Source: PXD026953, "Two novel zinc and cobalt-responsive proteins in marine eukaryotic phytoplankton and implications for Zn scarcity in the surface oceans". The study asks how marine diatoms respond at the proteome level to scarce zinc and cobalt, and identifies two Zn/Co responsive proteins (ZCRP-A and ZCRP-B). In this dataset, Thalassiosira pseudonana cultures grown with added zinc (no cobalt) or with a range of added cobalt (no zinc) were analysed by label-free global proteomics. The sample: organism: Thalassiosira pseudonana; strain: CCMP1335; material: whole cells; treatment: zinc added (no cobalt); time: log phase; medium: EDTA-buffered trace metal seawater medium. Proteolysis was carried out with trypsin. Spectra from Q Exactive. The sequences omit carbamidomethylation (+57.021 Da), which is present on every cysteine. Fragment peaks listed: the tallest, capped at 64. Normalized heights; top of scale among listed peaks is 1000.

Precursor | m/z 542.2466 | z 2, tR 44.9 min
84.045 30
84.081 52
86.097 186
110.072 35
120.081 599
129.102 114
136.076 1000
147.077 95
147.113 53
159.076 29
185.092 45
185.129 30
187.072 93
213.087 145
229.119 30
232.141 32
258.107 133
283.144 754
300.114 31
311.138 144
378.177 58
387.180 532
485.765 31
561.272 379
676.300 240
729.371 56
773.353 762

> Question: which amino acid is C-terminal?
R, that is, arginine.

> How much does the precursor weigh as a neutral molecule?
1082.479 Da, obtained as 2 × (m/z − 1.00728).

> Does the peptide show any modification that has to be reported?
No modification to report.

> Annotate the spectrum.
84.045 -> imm(Q-NH3); 120.081 -> imm(F); 136.076 -> imm(Y); 185.092 -> internal PD-CO; 213.087 -> internal PD; 232.141 -> y2; 283.144 -> a2; 311.138 -> b2; 378.177 -> y7-H2O++; 387.180 -> y7++; 561.272 -> y5; 676.300 -> y6; 773.353 -> y7

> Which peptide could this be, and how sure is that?
FYPDSQNGR (very strong)

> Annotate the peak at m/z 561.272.
The ion y5 accounts for m/z 561.272: the last 5 residues (SQNGR), charge 1+.

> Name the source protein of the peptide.
Uncharacterized protein (THAPSDRAFT_9240, B8CAR6, Thalassiosira pseudonana), residues 121 to 129; it is shared, with other genes numbering 1.

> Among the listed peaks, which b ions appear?
b2.

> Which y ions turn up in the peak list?
y2, y5, y6 and y7.